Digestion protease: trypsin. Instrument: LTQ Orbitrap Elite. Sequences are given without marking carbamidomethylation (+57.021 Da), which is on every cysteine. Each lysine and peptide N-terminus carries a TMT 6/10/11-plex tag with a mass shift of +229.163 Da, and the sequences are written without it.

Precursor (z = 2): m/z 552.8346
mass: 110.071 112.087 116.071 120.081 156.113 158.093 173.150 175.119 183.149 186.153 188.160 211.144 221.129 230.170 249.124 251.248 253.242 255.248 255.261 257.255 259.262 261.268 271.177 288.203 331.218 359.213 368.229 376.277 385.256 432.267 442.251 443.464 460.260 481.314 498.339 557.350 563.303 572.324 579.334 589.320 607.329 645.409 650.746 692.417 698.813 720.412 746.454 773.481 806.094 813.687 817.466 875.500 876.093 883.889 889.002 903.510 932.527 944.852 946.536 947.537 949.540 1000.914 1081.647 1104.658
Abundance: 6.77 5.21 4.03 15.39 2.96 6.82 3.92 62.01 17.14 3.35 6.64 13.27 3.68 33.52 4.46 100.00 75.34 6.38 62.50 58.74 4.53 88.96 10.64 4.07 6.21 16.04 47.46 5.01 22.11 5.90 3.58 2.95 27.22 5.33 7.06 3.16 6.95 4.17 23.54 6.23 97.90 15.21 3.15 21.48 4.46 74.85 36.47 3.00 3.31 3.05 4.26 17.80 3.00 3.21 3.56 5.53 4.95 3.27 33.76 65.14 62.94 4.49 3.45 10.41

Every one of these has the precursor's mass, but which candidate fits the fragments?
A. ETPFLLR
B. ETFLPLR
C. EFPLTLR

Answer: B (ETFLPLR).

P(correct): 0.99
Fragment matches: imm R-17 at 112.087, imm F at 120.081, y1-17 at 158.093, y1 at 175.119, tag ion at 230.170, y2-17 at 271.177, y2 at 288.203, a1 at 331.218, b1 at 359.213, y3-17 at 368.229, y3 at 385.256, a2 at 432.267, b2-18 at 442.251, b2 at 460.260, y4-17 at 481.314, y4 at 498.339, a3 at 579.334, b3-18 at 589.320, b3 at 607.329, y5 at 645.409, a4 at 692.417, b4 at 720.412, y6 at 746.454, b5 at 817.466, parent at 1104.658